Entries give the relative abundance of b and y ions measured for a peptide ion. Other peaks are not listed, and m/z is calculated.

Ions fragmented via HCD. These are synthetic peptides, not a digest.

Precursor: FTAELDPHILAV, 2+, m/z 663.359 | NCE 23
> [118.086,57] "y1"
> [189.123,197] "y2"
> [249.123,791] "b2"
> [302.207,59] "y3"
> [320.160,74] "b3"
> [415.292,17] "y4"
> [439.261,8] "y8^2+"
> [449.203,387] "b4"
> [456.217,48] "b8^2+"
> [512.759,137] "b9^2+"
> [539.301,180] "y10^2+"
> [552.350,81] "y5"
> [562.287,206] "b5"
> [569.301,248] "b10^2+"
> [589.824,143] "y11^2+"
> [604.819,416] "b11^2+"
> [649.403,999] "y6"
> [677.314,354] "b6"
> [764.430,476] "y7"
> [877.514,433] "y8"
> [911.426,45] "b8"
> [1006.557,348] "y9"
> [1024.510,112] "b9"
> [1077.594,934] "y10"
> [1137.594,144] "b10"
> [1178.642,107] "y11"
> [1208.631,60] "b11"

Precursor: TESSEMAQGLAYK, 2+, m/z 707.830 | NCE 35
> [147.113,645] "y1"
> [231.098,999] "b2"
> [310.176,370] "y2"
> [318.130,146] "b3"
> [381.213,365] "y3"
> [551.319,497] "y5"
> [679.377,304] "y6"
> [750.414,480] "y7"
> [881.455,438] "y8"
> [1010.498,164] "y9"
> [1097.530,183] "y10"
> [1184.562,381] "y11"

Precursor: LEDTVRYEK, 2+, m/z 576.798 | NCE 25
> [147.113,315] "y1"
> [243.134,673] "b2"
> [276.155,49] "y2"
> [358.161,225] "b3"
> [398.222,140] "y6^2+"
> [439.219,90] "y3"
> [439.224,90] "b7^2+"
> [455.735,570] "y7^2+"
> [459.209,66] "b4"
> [503.746,75] "b8^2+"
> [520.256,572] "y8^2+"
> [558.277,22] "b5"
> [595.320,176] "y4"
> [694.388,135] "y5"
> [714.378,95] "b6"
> [795.436,288] "y6"
> [877.441,75] "b7"
> [910.463,999] "y7"
> [1006.484,394] "b8"
> [1039.505,252] "y8"

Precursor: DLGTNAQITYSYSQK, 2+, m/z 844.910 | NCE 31
> [147.113,90] "y1"
> [229.118,365] "b2"
> [275.171,96] "y2"
> [286.140,227] "b3"
> [362.203,414] "y3"
> [387.187,120] "b4"
> [501.230,34] "b5"
> [525.267,283] "y4"
> [559.280,15] "y9^2+"
> [572.267,184] "b6"
> [612.299,537] "y5"
> [700.326,54] "b7"
> [775.362,416] "y6"
> [813.410,29] "b8"
> [876.410,999] "y7"
> [914.458,17] "b9"
> [989.494,687] "y8"
> [1117.552,392] "y9"
> [1188.589,353] "y10"
> [1302.632,276] "y11"
> [1403.680,36] "y12"
> [1460.702,113] "y13"

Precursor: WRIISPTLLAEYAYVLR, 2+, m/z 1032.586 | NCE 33
> [175.119,999] "y1"
> [288.203,156] "y2"
> [343.188,715] "b2"
> [387.271,54] "y3"
> [456.272,164] "b3"
> [484.290,51] "b8^2+"
> [540.832,159] "b9^2+"
> [550.335,92] "y4"
> [569.356,180] "b4"
> [576.350,274] "b10^2+"
> [621.372,129] "y5"
> [640.872,447] "b11^2+"
> [656.388,232] "b5"
> [722.403,224] "b12^2+"
> [757.922,205] "b13^2+"
> [784.435,631] "y6"
> [839.454,38] "b14^2+"
> [854.488,55] "b7"
> [888.988,39] "b15^2+"
> [913.478,110] "y7"
> [939.546,266] "y16^2+"
> [967.572,337] "b8"
> [984.515,294] "y8"
> [1080.656,239] "b9"
> [1097.599,228] "y9"
> [1151.693,125] "b10"
> [1210.683,114] "y10"
> [1280.736,572] "b11"
> [1311.731,55] "y11"
> [1408.783,778] "y12"
> [1443.799,57] "b12"
> [1495.816,598] "y13"
> [1514.837,130] "b13"
> [1608.900,271] "y14"
> [1677.900,106] "b14"
> [1721.984,337] "y15"
> [1890.052,97] "b16"

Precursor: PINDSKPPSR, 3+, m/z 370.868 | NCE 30
> [175.119,85] "y1"
> [180.106,8] "y3^2+"
> [211.144,108] "b2"
> [228.632,340] "y4^2+"
> [262.151,23] "y2"
> [292.679,14] "y5^2+"
> [325.187,90] "b3"
> [336.195,26] "y6^2+"
> [359.204,415] "y3"
> [376.701,12] "b7^2+"
> [393.709,23] "y7^2+"
> [440.214,119] "b4"
> [450.730,85] "y8^2+"
> [456.257,999] "y4"
> [507.272,42] "y9^2+"
> [527.246,33] "b5"
> [584.352,30] "y5"
> [655.341,24] "b6"
> [671.383,48] "y6"
> [786.410,39] "y7"
> [900.453,23] "y8"

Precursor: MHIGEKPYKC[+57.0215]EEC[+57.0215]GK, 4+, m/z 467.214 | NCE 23
> [204.134,11] "y2"
> [269.107,367] "b2"
> [348.679,59] "b6^2+"
> [362.192,7] "b9^3+"
> [364.165,39] "y3"
> [382.191,118] "b3"
> [390.835,372] "y9^3+"
> [391.644,47] "y6^2+"
> [397.205,18] "b7^2+"
> [415.535,21] "b10^3+"
> [433.534,38] "y10^3+"
> [439.212,28] "b4"
> [458.550,31] "b11^3+"
> [478.737,8] "b8^2+"
> [493.208,39] "y4"
> [495.555,255] "y12^3+"
> [501.564,21] "b12^3+"
> [533.250,939] "y13^3+"
> [537.223,64] "y8^2+"
> [542.784,28] "b9^2+"
> [568.255,172] "b5"
> [573.914,20] "b14^3+"
> [578.936,999] "y14^3+"
> [585.750,718] "y9^2+"
> [622.250,22] "y5"
> [696.350,53] "b6"
> [714.318,11] "y11^2+"
> [742.829,91] "y12^2+"
> [782.281,30] "y6"
> [799.371,16] "y13^2+"
> [910.376,12] "y7"

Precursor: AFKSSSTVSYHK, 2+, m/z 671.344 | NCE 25
> [147.113,205] "y1"
> [219.113,111] "b2"
> [284.172,175] "y2"
> [347.208,205] "b3"
> [434.240,119] "b4"
> [534.267,257] "y4"
> [562.291,999] "y10^2+"
> [598.291,205] "b11^2+"
> [635.825,242] "y11^2+"
> [808.420,111] "b8"
> [908.447,280] "y8"
> [995.479,991] "y9"
> [1123.574,175] "y10"
> [1195.574,133] "b11"

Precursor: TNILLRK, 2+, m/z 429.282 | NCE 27
> [147.113,49] "y1"
> [216.098,999] "b2"
> [265.195,6] "y4^2+"
> [303.214,75] "y2"
> [321.737,74] "y5^2+"
> [329.182,199] "b3"
> [378.758,222] "y6^2+"
> [416.298,360] "y3"
> [442.266,27] "b4"
> [529.382,911] "y4"
> [555.350,4] "b5"
> [642.466,808] "y5"
> [711.451,47] "b6"
> [756.509,100] "y6"

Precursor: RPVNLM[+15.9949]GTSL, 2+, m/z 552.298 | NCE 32
> [132.102,475] "y1"
> [219.134,999] "y2"
> [254.161,78] "b2"
> [290.682,150] "b5^2+"
> [320.182,17] "y3"
> [353.230,194] "b3"
> [364.200,339] "b6^2+"
> [377.203,25] "y4"
> [392.710,146] "b7^2+"
> [443.234,150] "b8^2+"
> [467.272,329] "b4"
> [486.750,55] "b9^2+"
> [524.238,17] "y5"
> [580.357,773] "b5"
> [727.392,865] "b6"
> [784.413,500] "b7"
> [885.461,601] "b8"
> [972.493,346] "b9"

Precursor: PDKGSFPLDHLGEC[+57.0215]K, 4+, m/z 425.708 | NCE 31
> [147.113,183] "y1"
> [213.087,66] "b2"
> [307.143,327] "y2"
> [316.656,108] "b6^2+"
> [341.182,75] "b3"
> [356.843,530] "y9^3+"
> [372.179,114] "y6^2+"
> [398.203,91] "b4"
> [429.692,120] "y7^2+"
> [479.237,57] "b9^2+"
> [485.235,49] "b5"
> [486.234,302] "y8^2+"
> [493.208,511] "y4"
> [534.761,999] "y9^2+"
> [547.767,91] "b10^2+"
> [604.309,62] "b11^2+"
> [606.292,251] "y5"
> [608.295,51] "y10^2+"
> [632.304,118] "b6"
> [680.322,44] "y12^2+"
> [697.341,28] "b13^2+"
> [743.350,120] "y6"
> [744.369,69] "y13^2+"
> [858.377,223] "y7"
> [957.468,32] "b9"
> [971.461,69] "y8"

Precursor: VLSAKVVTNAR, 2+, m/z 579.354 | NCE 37
> [175.119,149] "y1"
> [213.160,301] "b2"
> [246.156,33] "y2"
> [300.192,119] "b3"
> [360.199,46] "y3"
> [371.229,13] "b4"
> [394.243,143] "y7^2+"
> [429.761,43] "y8^2+"
> [461.247,210] "y4"
> [473.277,206] "y9^2+"
> [499.324,55] "b5"
> [529.819,128] "y10^2+"
> [560.315,759] "y5"
> [598.392,48] "b6"
> [659.383,999] "y6"
> [787.478,448] "y7"
> [858.516,246] "y8"
> [945.548,798] "y9"
> [1058.632,42] "y10"

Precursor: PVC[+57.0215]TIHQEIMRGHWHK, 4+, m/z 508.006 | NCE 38
> [147.113,999] "y1"
> [197.128,789] "b2"
> [284.172,859] "y2"
> [354.679,105] "b6^2+"
> [357.159,750] "b3"
> [418.708,71] "b7^2+"
> [458.207,576] "b4"
> [470.251,295] "y3"
> [483.229,76] "b8^2+"
> [486.911,349] "y11^3+"
> [532.782,132] "y8^2+"
> [558.288,77] "y13^3+"
> [571.291,173] "b5"
> [597.303,273] "y9^2+"
> [607.310,133] "y4"
> [611.631,335] "y14^3+"
> [628.303,120] "b15^3+"
> [644.654,88] "y15^3+"
> [661.333,559] "y10^2+"
> [664.331,152] "y5"
> [729.862,739] "y11^2+"
> [780.382,109] "b13^2+"
> [786.404,242] "y12^2+"
> [836.408,120] "b7"
> [836.928,308] "y13^2+"
> [916.943,177] "y14^2+"
> [1321.658,128] "y10"